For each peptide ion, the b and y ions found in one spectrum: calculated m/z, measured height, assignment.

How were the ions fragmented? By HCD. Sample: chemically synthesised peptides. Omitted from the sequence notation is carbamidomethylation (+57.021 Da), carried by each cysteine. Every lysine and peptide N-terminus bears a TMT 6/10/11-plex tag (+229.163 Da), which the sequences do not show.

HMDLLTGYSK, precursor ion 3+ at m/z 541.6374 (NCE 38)
184.118; 10 (b1++)
307.152; 849 (b3++)
313.689; 20 (y3++)
363.694; 280 (b4++)
367.229; 210 (b1+)
376.276; 300 (y1+)
420.236; 30 (b5++)
463.308; 809 (y2+)
470.760; 20 (b6++)
498.270; 70 (b2+)
499.271; 40 (b7++)
613.297; 999 (b3+)
626.371; 240 (y3+)
683.393; 480 (y4+)
726.381; 559 (b4+)
784.440; 320 (y5+)
839.465; 110 (b5+)
897.524; 30 (y6+)
997.534; 30 (b7+)

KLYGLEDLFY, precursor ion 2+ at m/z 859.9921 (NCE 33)
182.081; 10 (y1+)
329.150; 60 (y2+)
517.344; 40 (b5++)
581.865; 70 (b6++)
587.428; 20 (b1+)
639.379; 999 (b7++)
695.921; 450 (b8++)
700.512; 10 (b2+)
769.455; 160 (b9++)
863.576; 10 (b3+)
1033.681; 10 (b5+)
1162.724; 10 (b6+)
1277.751; 40 (b7+)
1390.835; 20 (b8+)

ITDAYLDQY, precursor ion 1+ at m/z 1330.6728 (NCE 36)
343.254; 200 (b1+)
444.302; 80 (b2+)
559.329; 999 (b3+)
630.366; 410 (b4+)
793.429; 220 (b5+)
906.513; 40 (b6+)
1021.540; 140 (b7+)